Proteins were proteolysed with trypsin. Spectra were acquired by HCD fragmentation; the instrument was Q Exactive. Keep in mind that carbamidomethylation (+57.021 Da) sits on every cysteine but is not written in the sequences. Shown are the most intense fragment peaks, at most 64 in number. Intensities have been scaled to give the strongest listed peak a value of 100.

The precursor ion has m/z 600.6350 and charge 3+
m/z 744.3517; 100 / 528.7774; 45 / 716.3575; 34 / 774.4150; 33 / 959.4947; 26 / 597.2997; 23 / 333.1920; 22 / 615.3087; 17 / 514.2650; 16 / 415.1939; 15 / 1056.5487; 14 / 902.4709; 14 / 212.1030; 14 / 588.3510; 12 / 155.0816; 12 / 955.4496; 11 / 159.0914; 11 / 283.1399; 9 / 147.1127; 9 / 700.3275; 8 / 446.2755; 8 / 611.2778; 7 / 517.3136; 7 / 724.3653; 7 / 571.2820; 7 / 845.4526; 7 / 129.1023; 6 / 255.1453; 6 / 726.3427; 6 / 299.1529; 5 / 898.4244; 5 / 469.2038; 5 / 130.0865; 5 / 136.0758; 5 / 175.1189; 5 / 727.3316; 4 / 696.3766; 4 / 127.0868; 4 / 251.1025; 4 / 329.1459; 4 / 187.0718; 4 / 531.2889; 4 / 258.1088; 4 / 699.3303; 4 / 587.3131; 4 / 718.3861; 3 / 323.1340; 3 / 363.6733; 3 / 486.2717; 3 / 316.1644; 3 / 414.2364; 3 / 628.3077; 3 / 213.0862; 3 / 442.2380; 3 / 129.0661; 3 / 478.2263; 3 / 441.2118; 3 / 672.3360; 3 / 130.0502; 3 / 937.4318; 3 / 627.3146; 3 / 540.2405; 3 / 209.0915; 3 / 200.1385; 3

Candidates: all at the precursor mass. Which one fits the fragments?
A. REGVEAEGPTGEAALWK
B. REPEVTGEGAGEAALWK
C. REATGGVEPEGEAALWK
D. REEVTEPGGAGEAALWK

D; REEVTEPGGAGEAALWK. Matched b and y ions: 9 for A, 11 for B, 6 for C and 18 for D.

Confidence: 0.99
Identified fragments: int. PG-CO = 127.09, int. GA = 129.07, y1-H2O+ = 129.10, y1-NH3+ = 130.09, y1+ = 147.11, int. PG = 155.08, W immonium = 159.09, int. GE = 187.07, int. PGG = 212.10, int. AGE = 258.11, int. PGGA = 283.14, b5-H2O++ = 299.15, y2-NH3+ = 316.16, int. AGEA = 329.15, y2+ = 333.19, b6-H2O++ = 363.67, b3+ = 415.19, y3+ = 446.28, int. PGGAGE = 469.20, b9++ = 478.23, b4+ = 514.27, y4+ = 517.31, y11++ = 528.78, a5+ = 587.31, y5+ = 588.35, b5-H2O+ = 597.30, b5+ = 615.31, a6+ = 716.36, b6-H2O+ = 726.34, b6-NH3+ = 727.33, b6+ = 744.35, y7+ = 774.42, y8+ = 845.45, b8+ = 898.42, y9+ = 902.47, b9-H2O+ = 937.43, b9+ = 955.45, y10+ = 959.49, y11+ = 1056.55